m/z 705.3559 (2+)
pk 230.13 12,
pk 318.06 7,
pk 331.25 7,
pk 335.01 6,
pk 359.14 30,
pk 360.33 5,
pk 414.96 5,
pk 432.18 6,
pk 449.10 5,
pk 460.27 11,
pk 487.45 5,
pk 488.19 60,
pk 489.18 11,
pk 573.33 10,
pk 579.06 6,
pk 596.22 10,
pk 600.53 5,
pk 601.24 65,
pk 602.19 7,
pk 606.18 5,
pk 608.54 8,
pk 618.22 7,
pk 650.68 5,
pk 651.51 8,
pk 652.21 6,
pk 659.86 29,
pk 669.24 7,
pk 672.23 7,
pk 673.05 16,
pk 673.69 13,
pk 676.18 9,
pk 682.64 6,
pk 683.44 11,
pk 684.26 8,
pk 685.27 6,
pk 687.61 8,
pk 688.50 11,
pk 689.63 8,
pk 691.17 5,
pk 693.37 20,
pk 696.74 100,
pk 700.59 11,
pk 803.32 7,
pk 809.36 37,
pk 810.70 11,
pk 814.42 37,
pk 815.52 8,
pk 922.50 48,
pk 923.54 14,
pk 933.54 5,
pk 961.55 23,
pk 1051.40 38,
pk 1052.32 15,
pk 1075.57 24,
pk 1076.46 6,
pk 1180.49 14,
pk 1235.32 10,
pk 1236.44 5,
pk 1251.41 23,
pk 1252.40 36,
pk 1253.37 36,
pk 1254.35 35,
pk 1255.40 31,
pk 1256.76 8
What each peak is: y2 +C[Carbamidomethyl]R = 335.01 | y3 +N = 449.10 | y4 +F = 596.22 | y6 +VN = 809.36 | y7 +I = 922.50 | y8 +E = 1051.40 | b1 +[TMT6plex]-E = 359.14 | b2 +E = 488.19 | b3 +I = 601.24 | b4 +V = 700.59 | b5 +N = 814.42 | b6 +F = 961.55 | b7 +N = 1075.57 | y2-NH3 = 318.06 | y3-NH3 = 432.18 | y5-NH3 = 693.37 | a1 = 331.25 | a2 = 460.27 | a3 = 573.33 | a6 = 933.54 | parent-H2O^2 = 696.74 | b1 iso1 = 360.33 | b2 iso1 = 489.18 | b3 iso1 = 602.19 | b5 iso1 = 815.52 | y7 iso1 = 923.54 | y8 iso1 = 1052.32 | b7 iso1 = 1076.46
Candidate: [TMT6plex]-EEIVNFNC[Carbamidomethyl]R
Probability: 0.99
PTMs: a TMT 6/10/11-plex tag on the N-terminus and carbamidomethylation on C8
Molecular formula: C57[13C]4H97N16[15N]O19S
Precursor error: +0.0 ppm
Backbone bonds with an ion: 7 of 8
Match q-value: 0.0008

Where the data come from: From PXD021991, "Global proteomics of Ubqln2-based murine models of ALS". The study covers Homo sapiens and Mus musculus. Proteolysis was carried out with trypsin. Fragment ions were generated by CID. Low-resolution MS/MS; allow 0.5 m/z on fragment masses.